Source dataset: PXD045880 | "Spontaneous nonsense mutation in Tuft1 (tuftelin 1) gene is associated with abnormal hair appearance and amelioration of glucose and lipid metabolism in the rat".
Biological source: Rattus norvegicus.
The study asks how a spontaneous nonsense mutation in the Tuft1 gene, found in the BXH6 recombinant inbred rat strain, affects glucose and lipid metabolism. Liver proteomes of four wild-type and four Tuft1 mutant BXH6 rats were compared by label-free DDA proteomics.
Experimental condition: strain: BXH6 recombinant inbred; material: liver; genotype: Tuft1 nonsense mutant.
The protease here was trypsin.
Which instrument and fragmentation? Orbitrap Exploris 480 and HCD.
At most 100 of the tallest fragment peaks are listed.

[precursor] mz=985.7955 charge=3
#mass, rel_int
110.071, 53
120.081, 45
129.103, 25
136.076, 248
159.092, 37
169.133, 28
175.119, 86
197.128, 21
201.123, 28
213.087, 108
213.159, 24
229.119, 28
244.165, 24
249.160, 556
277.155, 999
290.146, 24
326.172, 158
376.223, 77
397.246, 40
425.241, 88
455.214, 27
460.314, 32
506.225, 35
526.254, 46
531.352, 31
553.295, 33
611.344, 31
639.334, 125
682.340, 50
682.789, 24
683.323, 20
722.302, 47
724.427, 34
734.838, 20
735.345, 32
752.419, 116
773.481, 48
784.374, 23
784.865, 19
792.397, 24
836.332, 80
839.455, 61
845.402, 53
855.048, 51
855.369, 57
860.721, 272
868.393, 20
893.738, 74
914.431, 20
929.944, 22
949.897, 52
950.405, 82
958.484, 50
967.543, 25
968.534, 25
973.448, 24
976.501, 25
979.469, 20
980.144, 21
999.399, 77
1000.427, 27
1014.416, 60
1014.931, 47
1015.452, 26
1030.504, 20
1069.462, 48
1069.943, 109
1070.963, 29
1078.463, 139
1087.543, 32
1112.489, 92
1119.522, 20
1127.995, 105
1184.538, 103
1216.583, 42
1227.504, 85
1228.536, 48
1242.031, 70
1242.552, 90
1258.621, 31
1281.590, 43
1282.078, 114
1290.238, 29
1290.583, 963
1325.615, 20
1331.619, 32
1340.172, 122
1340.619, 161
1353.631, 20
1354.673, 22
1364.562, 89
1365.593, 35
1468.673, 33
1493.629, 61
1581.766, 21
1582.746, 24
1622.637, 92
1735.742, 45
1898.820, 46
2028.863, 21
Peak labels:
y1+ +R: 175.119
y2+ +D: 290.146
y4+ +SE: 506.225
y6+ +SE: 722.302
y7+ +N: 836.332
y8+ +Y: 999.399
y9+ +L: 1112.489
y10+ +D: 1227.504
y11+ +H: 1364.562
y11++: 682.789
y12+ +E: 1493.629
y13+ +E: 1622.637
y14+ +I: 1735.742
y15+ +Y: 1898.820
y15++: 949.897
y16++ +E: 1014.416
y17++ +Q: 1078.463
y18++ +V: 1127.995
y19++ +L: 1184.538
y20++ +D: 1242.031
y21++ +P: 1290.583
y21+++: 860.721
y22+++ +V: 893.738
b2+ +YL: 277.155
b3+ +V: 376.223
y17-H2O++: 1069.462
y17-NH3++: 1069.943
y21-H2O++: 1281.590
y21-NH3++: 1282.078
y22-NH3++: 1331.619
b20-H2O++: 1216.583
a2+: 249.160
internal VP-CO: 169.133
internal VP: 197.128
internal DL-CO: 201.123
internal PD: 213.087
internal LV: 213.159
internal DL: 229.119
internal PDL: 326.172
internal LVPD: 425.241
internal PDLVQ: 553.295
internal PDLVQE: 682.340
immonium H: 110.071
immonium Y: 136.076
y15++ 13C: 950.405
First choice: YLVPDLVQEYIEEHDLYNSESEDR (prob. 99%)
Chemical formula: C130H191N31O48 | Calculated mass: 2954.3458 Da | Error: +6.4 ppm | Stretches of unproven order: Y1-L2, S19-E20, S21-E22